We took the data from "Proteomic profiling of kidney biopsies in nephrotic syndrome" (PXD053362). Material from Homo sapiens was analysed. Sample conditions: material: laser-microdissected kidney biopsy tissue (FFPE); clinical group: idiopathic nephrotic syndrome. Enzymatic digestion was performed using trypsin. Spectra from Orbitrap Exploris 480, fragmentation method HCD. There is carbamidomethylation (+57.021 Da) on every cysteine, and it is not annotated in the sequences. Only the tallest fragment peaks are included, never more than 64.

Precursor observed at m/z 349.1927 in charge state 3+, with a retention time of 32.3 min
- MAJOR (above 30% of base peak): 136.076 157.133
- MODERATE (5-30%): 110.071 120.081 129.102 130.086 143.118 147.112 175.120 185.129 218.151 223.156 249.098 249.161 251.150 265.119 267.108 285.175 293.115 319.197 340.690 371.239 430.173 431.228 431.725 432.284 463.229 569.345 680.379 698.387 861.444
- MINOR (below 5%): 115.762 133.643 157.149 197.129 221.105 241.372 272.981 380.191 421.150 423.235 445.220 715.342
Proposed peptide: ALYEHLTAK (confidence 99%)
Elemental formula: C48H76N12O14
Mass error: -3.9 ppm
Bonds covered: 7 of 8
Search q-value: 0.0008
Fragment annotation:
110.071 → immonium H
129.102 → y1-H2O
130.086 → y1-NH3
136.076 → immonium Y
147.112 → y1
157.133 → a2
185.129 → b2
218.151 → y2
223.156 → int HL-CO
249.098 → int EH-H2O
251.150 → int HL
265.119 → int YE-CO
267.108 → int EH
285.175 → y5^2
293.115 → int YE
319.197 → y3
340.690 → y6-H2O^2
380.191 → int EHL
423.235 → int HLTA
430.173 → int YEH
431.228 → y7^2
432.284 → y4
569.345 → y5
680.379 → y6-H2O
698.387 → y6
861.444 → y7